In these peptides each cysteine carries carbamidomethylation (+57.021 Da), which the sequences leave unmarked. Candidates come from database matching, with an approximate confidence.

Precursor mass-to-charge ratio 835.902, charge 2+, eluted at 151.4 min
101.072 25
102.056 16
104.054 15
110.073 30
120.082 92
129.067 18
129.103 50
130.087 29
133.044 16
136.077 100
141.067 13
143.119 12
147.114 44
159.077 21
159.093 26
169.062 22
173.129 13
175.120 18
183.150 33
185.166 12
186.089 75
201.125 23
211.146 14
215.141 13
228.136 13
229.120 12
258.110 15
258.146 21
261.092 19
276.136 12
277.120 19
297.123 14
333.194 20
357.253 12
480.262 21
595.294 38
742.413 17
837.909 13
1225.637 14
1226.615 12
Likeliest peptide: GQMEFQELIN[Deamidated]FWK [high]
Share of listed intensity explained: 49% | Bond coverage: 6 of 12 | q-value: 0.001 | Order not shown by the fragments: G1-Q2, M3-E4, F5-I9
Labelled peaks:
147.114	y1
333.194	y2
480.262	y3
595.294	y4
1225.637	y9
186.089	b2
129.103	y1-H2O
130.087	y1-NH3
169.062	b2-NH3
101.072	imm(Q)
102.056	imm(E)
104.054	imm(M)
120.082	imm(F)
159.093	imm(W)

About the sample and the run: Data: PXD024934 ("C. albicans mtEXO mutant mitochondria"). Biological source: Candida albicans. Sample details: material: isolated mitochondria; extract: FASP trypsin digest. Proteins were digested with trypsin. Fragmentation by HCD; spectra measured on LTQ Orbitrap Elite.